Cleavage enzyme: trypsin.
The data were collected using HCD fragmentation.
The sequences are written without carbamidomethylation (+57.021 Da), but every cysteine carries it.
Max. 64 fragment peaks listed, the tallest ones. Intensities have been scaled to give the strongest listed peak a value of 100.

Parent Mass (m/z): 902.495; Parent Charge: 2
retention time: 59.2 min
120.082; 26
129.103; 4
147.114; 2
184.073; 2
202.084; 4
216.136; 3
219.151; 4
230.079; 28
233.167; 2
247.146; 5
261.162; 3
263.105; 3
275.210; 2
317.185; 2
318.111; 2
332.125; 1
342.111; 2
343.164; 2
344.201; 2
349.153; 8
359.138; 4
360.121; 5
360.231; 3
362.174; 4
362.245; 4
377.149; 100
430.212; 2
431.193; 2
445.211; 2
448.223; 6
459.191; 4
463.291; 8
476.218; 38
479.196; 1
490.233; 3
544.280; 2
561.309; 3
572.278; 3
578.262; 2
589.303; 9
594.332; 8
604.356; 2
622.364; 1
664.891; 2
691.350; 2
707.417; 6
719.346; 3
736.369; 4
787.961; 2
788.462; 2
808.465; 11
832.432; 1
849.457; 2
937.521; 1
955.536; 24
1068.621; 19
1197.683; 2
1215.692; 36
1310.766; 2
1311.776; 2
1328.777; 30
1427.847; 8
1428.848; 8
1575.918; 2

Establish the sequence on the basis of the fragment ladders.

The precursor has m/z 902.495 and charge 2+, which gives a neutral mass of 1802.975 Da.

y ions, from the C-terminus, starting at water plus a proton (19.018):
y1 147.114: +128.096 = K
y2 275.210: +128.096 = K
y3 362.245: +87.035 = S
y4 463.291: +101.046 = T
y5 594.332: +131.041 = M
y6 707.417: +113.085 = L/I
y7 808.465: +101.048 = T
y8 955.536: +147.071 = F
y9 1068.621: +113.085 = L/I
y10 1215.692: +147.071 = F
y11 1328.777: +113.085 = L/I
y12 1427.847: +99.070 = V
End of the y ladder to MH+: 376.14 = a gap of unknown composition

b ladder (N-terminus first), start = proton (1.007):
b2 230.079: +229.072 = maybe D + N; order not shown
b3 377.149: +147.070 = F
b4 476.218: +99.069 = V
b5 589.303: +113.085 = L/I
b6 736.369: +147.066 = F
b7 849.457: +113.088 = L/I

Together the steps give (229.072 Da)FVLFLFTLMTSKK, with each open stretch written as its mass. Mass does not tell L from I, so L stands for either.

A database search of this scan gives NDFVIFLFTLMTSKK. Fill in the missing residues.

ND accounts for the 229.072 gap (calc. 229.070).
Calculated mass 1802.964 Da; observed 1802.975 Da.

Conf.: high
Labelled peaks: imm F 120.08, y1-H2O 129.10, y1 147.11, a2 202.08, internal SK 216.14, internal FV-CO 219.15, b2 230.08, internal IF-CO 233.17, internal FV 247.15, internal IF 261.16, internal DF 263.11, y2 275.21, internal TSK 317.19, a3 349.15, b3-H2O 359.14, b3-NH3 360.12, internal FVI 360.23, internal DFV 362.17, y3 362.25, b3 377.15, a4 448.22, b4-NH3 459.19, y4 463.29, b4 476.22, a5 561.31, b5-NH3 572.28, b5 589.30, y5 594.33, y11(2+) 664.89, y6 707.42, b6-NH3 719.35, b6 736.37, y13(2+) 787.96, y13(2+) isotope 788.46, y7 808.47, b7-NH3 832.43, b7 849.46, y8-H2O 937.52, y8 955.54, y9 1068.62, y10-H2O 1197.68, y10 1215.69, y11-H2O 1310.77, y11-H2O isotope 1311.78, y11 1328.78, y12 1427.85, y12 isotope 1428.85